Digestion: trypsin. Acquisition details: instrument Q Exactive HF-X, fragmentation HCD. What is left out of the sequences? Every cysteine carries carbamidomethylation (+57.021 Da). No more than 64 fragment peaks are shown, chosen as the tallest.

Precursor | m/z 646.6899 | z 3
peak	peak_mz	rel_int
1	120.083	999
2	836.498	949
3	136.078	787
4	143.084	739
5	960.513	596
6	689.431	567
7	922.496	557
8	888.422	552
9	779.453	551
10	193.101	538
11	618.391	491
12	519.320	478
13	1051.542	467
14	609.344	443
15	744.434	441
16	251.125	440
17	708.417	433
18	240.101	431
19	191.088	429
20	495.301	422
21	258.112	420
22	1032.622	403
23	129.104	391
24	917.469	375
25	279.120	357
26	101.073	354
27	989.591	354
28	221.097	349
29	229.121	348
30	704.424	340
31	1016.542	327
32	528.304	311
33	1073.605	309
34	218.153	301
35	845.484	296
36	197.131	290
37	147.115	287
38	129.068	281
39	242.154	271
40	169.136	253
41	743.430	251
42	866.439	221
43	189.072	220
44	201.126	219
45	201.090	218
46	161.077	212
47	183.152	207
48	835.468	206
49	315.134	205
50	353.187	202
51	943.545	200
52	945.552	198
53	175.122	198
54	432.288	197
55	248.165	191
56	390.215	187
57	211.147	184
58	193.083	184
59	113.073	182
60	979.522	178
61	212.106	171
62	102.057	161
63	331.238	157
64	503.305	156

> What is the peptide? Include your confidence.
EQIEDKYPVFAVSALTK [confident, 99%]

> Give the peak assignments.
101.073 imm. Q | 102.057 a1 | 120.083 imm. F | 129.104 y1-H2O | 136.078 imm. Y | 147.115 y1 | 240.101 b2-H2O | 248.165 y2 | 258.112 b2 | 353.187 b3-H2O | 432.288 y4 | 519.320 y5 | 618.391 y6 | 689.431 y7 | 836.498 y8 | 888.422 b7-H2O | 1032.622 y10

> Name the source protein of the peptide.
GTPase Obg (obgE, A0A2X0QI09, Brochothrix thermosphacta), residues 299 to 315 (not unique: other genes encoding it, 1).

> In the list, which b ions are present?
b2.

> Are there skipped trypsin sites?
Yes: after K6 (1 in all).